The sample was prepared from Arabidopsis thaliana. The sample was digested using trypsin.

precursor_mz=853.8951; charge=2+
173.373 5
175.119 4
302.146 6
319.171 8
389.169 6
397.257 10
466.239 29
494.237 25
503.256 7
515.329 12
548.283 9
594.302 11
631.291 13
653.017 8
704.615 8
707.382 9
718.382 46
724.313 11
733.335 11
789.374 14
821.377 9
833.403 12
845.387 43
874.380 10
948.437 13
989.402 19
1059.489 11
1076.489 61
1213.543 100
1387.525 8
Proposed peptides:
  IENHHQDDGLTQSGR, probability 99%
Elemental formula: C68H107N25O27; Theoretical neutral mass: 1705.7768 Da; Backbone bonds with an ion: 8 of 14; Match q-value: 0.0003; Precursor neutral mass: 1705.776 Da
What each peak is:
ion	m/z
y1 +R	175.119
y3 +SG	319.171
y5 +TQ	548.283
y7 +GL	718.382
y8 +D	833.403
y9 +D	948.437
y10 +Q	1076.489
y11 +H	1213.543
b4	494.237
b5 +H	631.291
b7 +QD	874.380
b8 +D	989.402
y3-17	302.146
y13-17^2+	724.313
a4	466.239
prec-17^2+	845.387
internal NHH	389.169